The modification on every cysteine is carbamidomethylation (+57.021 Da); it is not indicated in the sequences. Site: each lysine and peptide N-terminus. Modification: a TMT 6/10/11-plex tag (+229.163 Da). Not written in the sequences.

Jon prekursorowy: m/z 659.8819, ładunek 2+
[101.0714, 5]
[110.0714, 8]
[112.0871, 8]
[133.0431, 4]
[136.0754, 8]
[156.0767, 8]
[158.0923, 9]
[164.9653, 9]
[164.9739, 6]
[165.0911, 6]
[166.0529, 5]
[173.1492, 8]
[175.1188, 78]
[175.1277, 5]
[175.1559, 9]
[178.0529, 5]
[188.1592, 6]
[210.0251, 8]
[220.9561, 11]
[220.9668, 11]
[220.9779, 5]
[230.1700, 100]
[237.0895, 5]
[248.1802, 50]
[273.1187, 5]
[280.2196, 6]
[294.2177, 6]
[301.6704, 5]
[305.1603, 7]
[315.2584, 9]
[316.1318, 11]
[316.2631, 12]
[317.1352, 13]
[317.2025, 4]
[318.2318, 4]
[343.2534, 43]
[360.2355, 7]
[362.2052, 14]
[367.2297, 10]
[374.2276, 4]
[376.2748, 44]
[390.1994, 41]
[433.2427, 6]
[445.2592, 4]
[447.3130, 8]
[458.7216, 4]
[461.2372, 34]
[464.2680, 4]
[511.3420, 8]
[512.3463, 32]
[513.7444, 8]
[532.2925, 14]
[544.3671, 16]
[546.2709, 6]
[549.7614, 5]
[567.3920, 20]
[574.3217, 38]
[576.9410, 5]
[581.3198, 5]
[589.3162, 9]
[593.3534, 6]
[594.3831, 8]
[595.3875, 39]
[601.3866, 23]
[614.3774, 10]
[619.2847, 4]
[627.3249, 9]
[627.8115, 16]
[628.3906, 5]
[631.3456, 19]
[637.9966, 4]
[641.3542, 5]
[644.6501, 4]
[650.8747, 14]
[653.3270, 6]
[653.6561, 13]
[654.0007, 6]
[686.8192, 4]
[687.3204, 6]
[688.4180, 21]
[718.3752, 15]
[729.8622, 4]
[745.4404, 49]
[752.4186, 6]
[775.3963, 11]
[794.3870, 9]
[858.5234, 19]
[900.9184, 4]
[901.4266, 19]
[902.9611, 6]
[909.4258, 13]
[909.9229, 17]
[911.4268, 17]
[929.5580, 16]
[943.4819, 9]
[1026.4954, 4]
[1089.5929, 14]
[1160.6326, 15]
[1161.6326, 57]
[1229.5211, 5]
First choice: CALGSGPAK - 99%
PTMs: only the fixed ones
Backbone bonds with an ion: 8 of 8
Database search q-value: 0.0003
Measured neutral mass: 1317.749 Da
Fragment ions: C(cam) immonium at 133.04 | tag ion at 230.17 | a1 at 362.21 | y1 at 376.27 | b1 at 390.20 | a2 at 433.24 | y2 at 447.31 | b2 at 461.24 | y3 at 544.37 | b3 at 574.32 | y4 at 601.39 | b4 at 631.35 | parent-H2O++ at 650.87 | y5 at 688.42 | b5 at 718.38 | y6 at 745.44 | b6 at 775.40 | y7 at 858.52 | y8 at 929.56 | b8 at 943.48

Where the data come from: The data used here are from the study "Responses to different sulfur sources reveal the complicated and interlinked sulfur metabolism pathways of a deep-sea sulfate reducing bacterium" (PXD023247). Organism: Oceanidesulfovibrio marinus. Sample details: run type: fraction series; strain: CS1; material: cells. Digestion of the proteins employed trypsin. Run on Q Exactive Plus, fragmented with HCD.